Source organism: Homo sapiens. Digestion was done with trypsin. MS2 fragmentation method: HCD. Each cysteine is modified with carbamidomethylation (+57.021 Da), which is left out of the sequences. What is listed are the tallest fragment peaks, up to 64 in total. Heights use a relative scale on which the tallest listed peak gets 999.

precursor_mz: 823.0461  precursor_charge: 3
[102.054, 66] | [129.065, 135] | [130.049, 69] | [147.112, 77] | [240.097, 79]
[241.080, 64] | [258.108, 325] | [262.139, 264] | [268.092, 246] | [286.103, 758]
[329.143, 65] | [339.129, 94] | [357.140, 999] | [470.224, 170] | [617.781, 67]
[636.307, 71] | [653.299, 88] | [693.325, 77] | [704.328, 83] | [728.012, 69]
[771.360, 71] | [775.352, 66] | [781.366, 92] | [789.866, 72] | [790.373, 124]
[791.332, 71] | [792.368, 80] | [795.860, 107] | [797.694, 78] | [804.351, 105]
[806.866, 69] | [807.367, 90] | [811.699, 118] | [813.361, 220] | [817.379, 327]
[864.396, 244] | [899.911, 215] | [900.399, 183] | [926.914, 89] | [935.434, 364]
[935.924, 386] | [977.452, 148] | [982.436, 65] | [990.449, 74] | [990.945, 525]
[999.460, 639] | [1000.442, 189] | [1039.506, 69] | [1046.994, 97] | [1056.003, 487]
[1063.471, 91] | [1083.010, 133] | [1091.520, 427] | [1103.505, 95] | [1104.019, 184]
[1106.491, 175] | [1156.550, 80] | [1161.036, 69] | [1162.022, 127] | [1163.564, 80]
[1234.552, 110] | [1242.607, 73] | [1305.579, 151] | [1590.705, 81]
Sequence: (+42.01)-NEAIQAAHDAVAQEGQCRVDDK - 0.99
Precursor mass error: -1.2 ppm
Share of listed intensity explained: 73%
Protein: Ubiquitin carboxyl-terminal hydrolase isozyme L1 (UCHL1, P09936)
Protein's organism: Homo sapiens
Precursor neutral mass: 2466.116 Da
Assignments:
immonium E: 102.054
a1: 129.065
y1: 147.112
a2: 258.108
y2: 262.139
b2-H2O: 268.092
b2: 286.103
a3: 329.143
b3-H2O: 339.129
b3: 357.140
b4: 470.224
y10++: 617.781
y11++: 653.299
y20+++: 728.012
y6-NH3: 775.352
y6: 792.368
y14++: 795.860
p-NH3+++: 817.379
y15++: 864.396
y16++: 899.911
y17-NH3++: 926.914
y17++: 935.434
y8: 977.452
y18-H2O++: 990.449
y18-NH3++: 990.945
y18++: 999.460
y19-H2O++: 1046.994
y19++: 1056.003
b10: 1063.471
y20-NH3++: 1083.010
y20++: 1091.520
b20++: 1103.505
y9: 1106.491
y10: 1234.552
y11: 1305.579
y14: 1590.705